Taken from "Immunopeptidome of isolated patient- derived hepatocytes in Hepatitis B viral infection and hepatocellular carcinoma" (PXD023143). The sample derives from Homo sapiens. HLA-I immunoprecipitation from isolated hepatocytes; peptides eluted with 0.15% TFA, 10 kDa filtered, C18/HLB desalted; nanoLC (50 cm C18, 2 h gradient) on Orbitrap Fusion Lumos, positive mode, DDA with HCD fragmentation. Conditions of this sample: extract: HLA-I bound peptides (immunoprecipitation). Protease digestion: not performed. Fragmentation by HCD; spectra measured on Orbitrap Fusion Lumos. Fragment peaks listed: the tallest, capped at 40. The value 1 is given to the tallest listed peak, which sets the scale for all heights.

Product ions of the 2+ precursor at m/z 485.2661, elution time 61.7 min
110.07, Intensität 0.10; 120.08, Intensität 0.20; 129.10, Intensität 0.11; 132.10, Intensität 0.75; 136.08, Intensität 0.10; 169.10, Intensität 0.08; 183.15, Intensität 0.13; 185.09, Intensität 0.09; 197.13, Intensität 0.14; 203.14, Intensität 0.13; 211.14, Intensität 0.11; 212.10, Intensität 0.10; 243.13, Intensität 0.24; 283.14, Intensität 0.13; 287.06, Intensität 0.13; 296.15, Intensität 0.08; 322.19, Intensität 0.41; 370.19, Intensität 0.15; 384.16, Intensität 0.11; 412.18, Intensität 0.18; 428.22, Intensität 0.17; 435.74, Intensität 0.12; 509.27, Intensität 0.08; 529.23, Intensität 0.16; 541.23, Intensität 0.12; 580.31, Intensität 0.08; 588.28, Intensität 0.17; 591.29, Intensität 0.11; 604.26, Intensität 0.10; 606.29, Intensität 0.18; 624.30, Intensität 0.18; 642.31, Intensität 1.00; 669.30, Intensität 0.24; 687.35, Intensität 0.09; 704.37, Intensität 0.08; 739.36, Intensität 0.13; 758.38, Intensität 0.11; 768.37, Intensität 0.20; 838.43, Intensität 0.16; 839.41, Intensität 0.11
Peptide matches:
#1 LPATGSDPVL (0.90)
Precursor error: -0.2 ppm
Share of listed intensity explained: 38%
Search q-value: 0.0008
Taxon: Homo sapiens
Measured neutral mass: 968.518 Da
Order not shown by the fragments: L1-P2, A3-D7
Fragment ions:
132.10  y_1 +L
211.14  b_2 +LP
642.31  b_7
739.36  b_8 +P
838.43  b_9 +V
509.27  b_6-H2O
624.30  b_7-H2O
183.15  a_2
529.23  int PATGSD